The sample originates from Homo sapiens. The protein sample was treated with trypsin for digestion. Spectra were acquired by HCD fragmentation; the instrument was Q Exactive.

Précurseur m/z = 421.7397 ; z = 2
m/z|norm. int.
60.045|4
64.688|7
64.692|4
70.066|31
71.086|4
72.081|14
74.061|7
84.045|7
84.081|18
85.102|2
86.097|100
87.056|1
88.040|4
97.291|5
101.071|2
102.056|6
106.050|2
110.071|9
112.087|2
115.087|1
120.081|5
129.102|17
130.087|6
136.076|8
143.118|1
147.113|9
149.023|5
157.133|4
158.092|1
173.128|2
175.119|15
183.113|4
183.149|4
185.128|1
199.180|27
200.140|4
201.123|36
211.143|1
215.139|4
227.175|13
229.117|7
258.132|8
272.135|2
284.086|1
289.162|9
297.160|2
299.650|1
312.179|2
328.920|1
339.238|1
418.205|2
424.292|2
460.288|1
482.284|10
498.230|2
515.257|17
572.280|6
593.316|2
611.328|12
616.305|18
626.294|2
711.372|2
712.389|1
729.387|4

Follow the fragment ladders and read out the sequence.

The precursor at m/z 421.7397 with charge 2+ has a neutral mass of 841.465 Da.

y ions: C-terminus first, starting mass water plus a proton (19.018):
y1 175.119: +156.101 = R
y2 289.162: +114.043 = N
y3 418.205: +129.043 = E
y4 515.257: +97.052 = P
y5 616.305: +101.048 = T
y6 729.387: +113.082 = L/I
Remainder from the last y ion to MH+: 113.09 = L/I

The spectrum matches ILTPENR, whose calculated mass is 841.466 Da. The ladders do not distinguish L from I.

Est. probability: 99%
Marked peaks: [(86.097, "immonium L/I"), (70.066, "immonium P"), (199.180, "a2"), (616.305, "y5"), (515.257, "y4"), (175.119, "y1"), (227.175, "b2"), (289.162, "y2"), (258.132, "y4^2+"), (74.061, "immonium T"), (84.045, "immonium E-H2O"), (102.056, "immonium E"), (729.387, "y6"), (215.139, "int. LT"), (711.372, "y6-H2O"), (112.087, "immonium R-NH3"), (498.230, "y4-NH3"), (418.205, "y3"), (272.135, "y2-NH3"), (87.056, "immonium N"), (158.092, "y1-NH3"), (299.650, "y5-H2O^2+")]